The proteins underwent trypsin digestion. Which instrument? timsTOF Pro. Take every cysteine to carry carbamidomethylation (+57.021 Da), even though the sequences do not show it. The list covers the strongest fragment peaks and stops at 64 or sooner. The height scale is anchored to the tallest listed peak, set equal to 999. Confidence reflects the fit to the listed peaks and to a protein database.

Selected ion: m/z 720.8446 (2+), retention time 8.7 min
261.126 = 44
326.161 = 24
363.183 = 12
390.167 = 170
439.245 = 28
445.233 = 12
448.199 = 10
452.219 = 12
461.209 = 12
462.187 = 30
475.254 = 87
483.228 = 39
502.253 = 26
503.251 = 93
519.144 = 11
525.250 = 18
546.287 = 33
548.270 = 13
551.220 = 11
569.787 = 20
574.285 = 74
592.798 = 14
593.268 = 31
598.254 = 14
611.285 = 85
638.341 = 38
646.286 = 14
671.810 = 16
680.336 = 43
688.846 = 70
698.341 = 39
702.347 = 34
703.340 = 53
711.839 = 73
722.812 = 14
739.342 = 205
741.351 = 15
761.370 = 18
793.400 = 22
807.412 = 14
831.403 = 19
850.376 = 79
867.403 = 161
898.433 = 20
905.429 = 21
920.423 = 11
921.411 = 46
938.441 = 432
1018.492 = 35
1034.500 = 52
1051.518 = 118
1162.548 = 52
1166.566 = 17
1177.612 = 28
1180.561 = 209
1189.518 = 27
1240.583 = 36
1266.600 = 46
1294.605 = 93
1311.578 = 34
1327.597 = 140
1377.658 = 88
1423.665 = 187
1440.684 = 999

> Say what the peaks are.
483.228 → y4
611.285 → y5
739.342 → y6
867.403 → y7
938.441 → y8
1051.518 → y9
1180.561 → y10
1327.597 → y11
261.126 → b2
390.167 → b3
503.251 → b4
574.285 → b5
702.347 → b6
548.270 → b9++
1166.566 → b10
1294.605 → b11
850.376 → y7-NH3
921.411 → y8-NH3
461.209 → y8-NH3++
1034.500 → y9-NH3
1162.548 → y10-H2O
475.254 → a4
688.846 → prec-CH4SO++
711.839 → prec-H2O++
1440.684 → prec

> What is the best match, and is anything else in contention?
LM(ox)EIAQQQHAQQ (very high, 99%)